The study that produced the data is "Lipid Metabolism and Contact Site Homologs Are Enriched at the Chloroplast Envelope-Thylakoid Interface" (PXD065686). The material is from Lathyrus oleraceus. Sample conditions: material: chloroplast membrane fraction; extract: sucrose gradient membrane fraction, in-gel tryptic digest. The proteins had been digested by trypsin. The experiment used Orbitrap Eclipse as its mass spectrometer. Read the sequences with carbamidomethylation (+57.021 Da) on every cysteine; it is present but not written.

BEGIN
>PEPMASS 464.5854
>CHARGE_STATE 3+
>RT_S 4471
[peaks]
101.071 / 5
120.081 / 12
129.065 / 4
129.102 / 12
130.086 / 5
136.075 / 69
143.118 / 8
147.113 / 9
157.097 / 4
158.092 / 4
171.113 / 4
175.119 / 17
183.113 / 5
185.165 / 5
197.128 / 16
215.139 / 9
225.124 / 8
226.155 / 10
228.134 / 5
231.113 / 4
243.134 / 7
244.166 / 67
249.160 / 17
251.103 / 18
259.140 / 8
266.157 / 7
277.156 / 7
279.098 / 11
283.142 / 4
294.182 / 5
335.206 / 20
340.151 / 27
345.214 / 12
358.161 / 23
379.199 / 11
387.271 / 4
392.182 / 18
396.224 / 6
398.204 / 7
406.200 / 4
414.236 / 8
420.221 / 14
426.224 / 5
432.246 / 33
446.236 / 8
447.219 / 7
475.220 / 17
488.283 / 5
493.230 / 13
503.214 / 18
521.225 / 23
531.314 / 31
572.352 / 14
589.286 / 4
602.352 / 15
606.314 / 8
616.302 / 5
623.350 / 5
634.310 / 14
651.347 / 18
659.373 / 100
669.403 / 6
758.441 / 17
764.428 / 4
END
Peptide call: ELDYLVGAVSTPK 0.99
Modifications: none
Formula: C63H102N14O21
Error: -0.0 ppm
Explained intensity: 72%
Bonds covered: 11 of 12
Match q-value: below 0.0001
Protein match: Phosphoglycerate kinase (KIW84_010283, A0A9D5B9J8)
Residues: 253-265
Neutral mass: 1390.734 Da
Labelled peaks:
internal GA-CO: 101.071
internal GA: 129.065
y1-H2O: 129.102
y1-NH3: 130.086
imm. Y: 136.075
internal AV-CO: 143.118
y1: 147.113
internal VG: 157.097
internal AV: 171.113
a2: 215.139
b2-H2O: 225.124
y2-H2O: 226.155
internal VGA: 228.134
b2: 243.134
y2: 244.166
internal YL-CO: 249.160
internal DY-CO: 251.103
internal YL: 277.156
internal DY: 279.098
b3-H2O: 340.151
y3: 345.214
b3: 358.161
internal LDY: 392.182
y4-H2O: 414.236
y4: 432.246
a4: 493.230
b4-H2O: 503.214
b4: 521.225
y5: 531.314
y6: 602.352
a5: 606.314
b5-H2O: 616.302
b5: 634.310
y7: 659.373
y8: 758.441